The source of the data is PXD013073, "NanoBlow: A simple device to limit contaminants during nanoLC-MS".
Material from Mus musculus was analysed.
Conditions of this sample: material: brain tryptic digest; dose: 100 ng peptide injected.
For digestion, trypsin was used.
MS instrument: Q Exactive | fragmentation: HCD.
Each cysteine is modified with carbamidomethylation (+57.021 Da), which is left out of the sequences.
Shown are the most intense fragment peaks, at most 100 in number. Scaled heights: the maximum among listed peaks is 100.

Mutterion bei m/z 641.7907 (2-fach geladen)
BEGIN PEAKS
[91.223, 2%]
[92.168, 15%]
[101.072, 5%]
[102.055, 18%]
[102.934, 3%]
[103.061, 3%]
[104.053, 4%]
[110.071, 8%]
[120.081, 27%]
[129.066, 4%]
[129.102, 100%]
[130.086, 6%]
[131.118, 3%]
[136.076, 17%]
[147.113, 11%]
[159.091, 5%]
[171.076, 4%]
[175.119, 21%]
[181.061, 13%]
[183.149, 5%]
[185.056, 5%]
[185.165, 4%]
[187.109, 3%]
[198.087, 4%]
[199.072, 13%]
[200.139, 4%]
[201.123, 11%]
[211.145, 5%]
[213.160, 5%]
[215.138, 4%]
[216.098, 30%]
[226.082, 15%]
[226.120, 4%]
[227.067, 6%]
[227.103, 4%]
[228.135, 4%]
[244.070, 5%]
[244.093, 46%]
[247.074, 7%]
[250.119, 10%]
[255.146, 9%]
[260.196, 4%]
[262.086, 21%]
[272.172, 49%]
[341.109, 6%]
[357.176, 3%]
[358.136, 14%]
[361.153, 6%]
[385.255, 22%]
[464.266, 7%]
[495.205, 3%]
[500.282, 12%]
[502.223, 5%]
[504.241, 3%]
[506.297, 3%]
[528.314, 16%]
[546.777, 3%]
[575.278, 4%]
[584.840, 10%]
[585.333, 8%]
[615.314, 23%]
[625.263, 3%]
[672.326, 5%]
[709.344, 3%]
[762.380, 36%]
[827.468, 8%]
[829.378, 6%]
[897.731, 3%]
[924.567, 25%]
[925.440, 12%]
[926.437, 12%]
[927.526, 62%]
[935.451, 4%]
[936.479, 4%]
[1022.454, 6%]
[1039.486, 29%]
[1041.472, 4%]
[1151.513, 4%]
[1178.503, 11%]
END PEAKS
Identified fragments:
102.055	immonium E
120.081	immonium F
136.076	immonium Y
175.119	y1
183.149	int(IP-CO)
211.145	int(IP)
216.098	a2
226.082	b2-H2O
227.067	b2-NH3
244.093	b2
255.146	y2-NH3
272.172	y2
341.109	b3-NH3
358.136	b3
385.255	y3
500.282	y4
615.314	y5
762.380	y6
925.440	y7
926.437	y7 13C
1022.454	y8-NH3
1039.486	y8
1151.513	y9-NH3
ID: NENYFDDIPR 99%
PTMs: none
Elemental formula: C56H79N15O20
Error: +3.3 ppm
Bonds covered: 8 of 9
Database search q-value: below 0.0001
Residues whose order the peaks leave open: N1-E2